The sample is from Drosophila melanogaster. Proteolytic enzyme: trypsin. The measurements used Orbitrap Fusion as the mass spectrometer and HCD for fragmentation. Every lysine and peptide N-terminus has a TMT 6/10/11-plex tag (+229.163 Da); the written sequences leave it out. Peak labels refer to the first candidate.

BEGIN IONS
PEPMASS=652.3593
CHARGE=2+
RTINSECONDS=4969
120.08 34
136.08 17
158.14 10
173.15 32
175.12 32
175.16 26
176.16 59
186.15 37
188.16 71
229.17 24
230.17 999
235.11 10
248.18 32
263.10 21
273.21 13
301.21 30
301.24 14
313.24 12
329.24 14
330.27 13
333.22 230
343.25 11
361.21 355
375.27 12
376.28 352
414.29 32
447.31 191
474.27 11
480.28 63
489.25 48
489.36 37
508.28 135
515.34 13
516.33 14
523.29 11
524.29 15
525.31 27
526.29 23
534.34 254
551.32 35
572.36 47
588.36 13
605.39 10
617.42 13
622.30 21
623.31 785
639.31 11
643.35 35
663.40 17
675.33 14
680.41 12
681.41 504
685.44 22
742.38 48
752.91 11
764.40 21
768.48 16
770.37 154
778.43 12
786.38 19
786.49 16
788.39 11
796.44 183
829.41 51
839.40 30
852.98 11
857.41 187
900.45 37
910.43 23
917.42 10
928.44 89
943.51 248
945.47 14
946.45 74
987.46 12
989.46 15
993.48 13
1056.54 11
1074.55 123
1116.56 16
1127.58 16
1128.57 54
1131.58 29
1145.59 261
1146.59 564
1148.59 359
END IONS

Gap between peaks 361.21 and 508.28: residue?
Difference 147.07, in line with phenylalanine (F) (residue mass 147.07).

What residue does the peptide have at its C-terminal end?
That is lysine (K).

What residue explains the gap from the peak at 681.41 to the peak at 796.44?
Here the gap is 115.03, a match for aspartate (D) with its residue mass of 115.03.

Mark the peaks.
  120.08 immonium F
  230.17 tag ion
  235.11 internal-FS
  263.10 internal-FD
  333.22 a1
  361.21 b1
  376.28 y1
  447.31 y2
  480.28 a2
  508.28 b2
  516.33 y3-H2O
  534.34 y3
  623.31 b3
  643.35 precursor-H2O 2+
  663.40 y4-H2O
  681.41 y4
  742.38 a4
  770.37 b4
  778.43 y5-H2O
  796.44 y5
  829.41 a5
  839.40 b5-H2O
  857.41 b5
  900.45 a6
  910.43 b6-H2O
  928.44 b6
  943.51 y6

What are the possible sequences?
MFDFSAK 0.99

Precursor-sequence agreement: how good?
The calculated m/z comes out at 652.3597, for an error of -0.6 ppm.

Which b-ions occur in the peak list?
b1, b2, b3, b4, b5 and b6.

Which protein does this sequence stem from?
IP11040p (Dmel\CG18547, Q9VGF3), residues 113 to 119.

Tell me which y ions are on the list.
y1, y2, y3, y4, y5 and y6.